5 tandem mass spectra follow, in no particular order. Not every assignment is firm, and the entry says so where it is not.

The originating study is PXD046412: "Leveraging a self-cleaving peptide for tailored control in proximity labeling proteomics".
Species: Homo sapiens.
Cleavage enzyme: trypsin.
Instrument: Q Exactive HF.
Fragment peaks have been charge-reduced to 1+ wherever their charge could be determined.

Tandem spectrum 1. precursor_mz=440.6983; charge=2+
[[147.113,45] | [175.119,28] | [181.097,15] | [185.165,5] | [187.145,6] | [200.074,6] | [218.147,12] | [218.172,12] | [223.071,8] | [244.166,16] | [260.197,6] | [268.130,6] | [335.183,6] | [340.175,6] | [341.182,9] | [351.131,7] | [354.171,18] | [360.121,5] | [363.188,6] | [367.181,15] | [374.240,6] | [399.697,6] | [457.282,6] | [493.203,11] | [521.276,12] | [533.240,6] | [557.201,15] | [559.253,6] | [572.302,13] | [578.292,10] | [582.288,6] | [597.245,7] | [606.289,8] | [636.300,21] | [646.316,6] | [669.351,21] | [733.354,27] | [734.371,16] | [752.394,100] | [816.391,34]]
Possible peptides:
#1 M[+15.9949]PDM[+15.9949]NIK, probability 99%
Precursor error: -1.1 ppm
Matched peaks: 147.113 y1+, 181.097 b2-CH4SO+, 260.197 y2+, 335.183 y6-CH4SO++, 360.121 b3+, 367.181 y6++, 374.240 y3+, 521.276 y4+, 557.201 b5-CH4SO+, 572.302 y5-CH4SO+, 636.300 y5+, 669.351 y6-CH4SO+, 733.354 y6+

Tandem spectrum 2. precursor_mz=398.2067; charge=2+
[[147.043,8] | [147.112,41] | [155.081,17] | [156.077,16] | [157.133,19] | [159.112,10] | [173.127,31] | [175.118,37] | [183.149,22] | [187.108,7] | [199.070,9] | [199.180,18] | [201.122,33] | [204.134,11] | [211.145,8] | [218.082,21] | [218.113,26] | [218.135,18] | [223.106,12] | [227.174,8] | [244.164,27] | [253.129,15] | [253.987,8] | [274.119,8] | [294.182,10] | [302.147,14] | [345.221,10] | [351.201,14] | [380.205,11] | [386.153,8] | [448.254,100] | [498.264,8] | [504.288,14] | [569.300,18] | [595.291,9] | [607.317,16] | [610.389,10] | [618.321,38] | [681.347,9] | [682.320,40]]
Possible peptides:
#1 ISM[+15.9949]PGFK, probability 99%
Precursor error: -1.0 ppm
Matched peaks: 147.112 y1+, 173.127 a2+, 201.122 b2+, 294.182 y2+, 302.147 internal PGF, 351.201 y3+, 448.254 y4+, 595.291 y5+, 618.321 y6-CH4SO+, 682.320 y6+

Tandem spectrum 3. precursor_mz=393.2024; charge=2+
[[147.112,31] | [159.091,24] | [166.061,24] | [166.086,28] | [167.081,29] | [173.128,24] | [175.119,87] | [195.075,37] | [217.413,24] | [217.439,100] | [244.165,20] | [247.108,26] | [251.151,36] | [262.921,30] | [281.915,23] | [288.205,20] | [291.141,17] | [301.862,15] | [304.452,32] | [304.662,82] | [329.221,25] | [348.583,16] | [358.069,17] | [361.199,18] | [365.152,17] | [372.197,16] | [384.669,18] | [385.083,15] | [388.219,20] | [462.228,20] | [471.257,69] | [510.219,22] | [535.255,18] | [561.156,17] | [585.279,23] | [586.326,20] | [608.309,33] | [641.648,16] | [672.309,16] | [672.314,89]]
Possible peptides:
#1 IHM[+15.9949]SGPK, probability 99%
Precursor error: +0.1 ppm
Matched peaks: 147.112 y1+, 244.165 y2+, 251.151 b2+, 388.219 y4+, 471.257 y5-CH4SO+, 535.255 y5+, 672.314 y6+

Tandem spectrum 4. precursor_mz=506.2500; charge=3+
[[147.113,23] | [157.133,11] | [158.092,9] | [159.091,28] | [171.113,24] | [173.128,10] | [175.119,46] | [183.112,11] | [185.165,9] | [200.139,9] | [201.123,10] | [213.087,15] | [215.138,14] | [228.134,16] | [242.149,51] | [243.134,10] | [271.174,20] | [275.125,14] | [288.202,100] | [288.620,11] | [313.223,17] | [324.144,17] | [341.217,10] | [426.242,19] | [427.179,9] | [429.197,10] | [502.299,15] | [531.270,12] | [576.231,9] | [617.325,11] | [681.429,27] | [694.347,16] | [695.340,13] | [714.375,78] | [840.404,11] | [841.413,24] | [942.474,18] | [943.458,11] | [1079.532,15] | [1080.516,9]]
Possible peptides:
#1 IEGEM[+15.9949]QVPDVDIR, probability 99%
Precursor error: +2.8 ppm
Matched peaks: 158.092 y1-NH3+, 175.119 y1+, 200.139 internal QV-CO, 213.087 internal PD, 215.138 a2+, 228.134 internal QV, 243.134 b2+, 271.174 y2-NH3+, 288.202 y2+, 427.179 internal PDVD, 429.197 b4+, 502.299 y4+, 576.231 b5+, 617.325 y5+, 714.375 y6+

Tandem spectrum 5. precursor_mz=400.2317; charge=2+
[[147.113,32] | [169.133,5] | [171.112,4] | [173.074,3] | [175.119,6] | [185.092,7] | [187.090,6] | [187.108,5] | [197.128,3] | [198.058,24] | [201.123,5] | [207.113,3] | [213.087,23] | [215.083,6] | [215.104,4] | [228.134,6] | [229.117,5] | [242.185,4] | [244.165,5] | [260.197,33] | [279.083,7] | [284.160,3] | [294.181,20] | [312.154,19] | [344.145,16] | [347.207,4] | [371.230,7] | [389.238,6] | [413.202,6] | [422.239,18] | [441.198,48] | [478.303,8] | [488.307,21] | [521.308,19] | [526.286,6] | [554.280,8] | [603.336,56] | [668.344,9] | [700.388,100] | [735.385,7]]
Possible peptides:
#1 VPDVELK, probability 50%
#2 VPDVEIK, probability 50%
Mass alone cannot separate the I and L versions.
Matched peaks under the best match: 147.113 y1+, 169.133 a2+, 185.092 internal PD-CO, 187.108 internal DV-CO, 197.128 b2+, 201.123 internal VE-CO, 213.087 internal PD, 215.104 internal DV, 229.117 internal VE, 242.185 y2-H2O+, 260.197 y2+, 284.160 a3+, 312.154 b3+, 344.145 internal DVE, 371.230 y3-H2O+, 389.238 y3+, 441.198 internal PDVE, 488.307 y4+, 554.280 internal PDVEL, 603.336 y5+, 700.388 y6+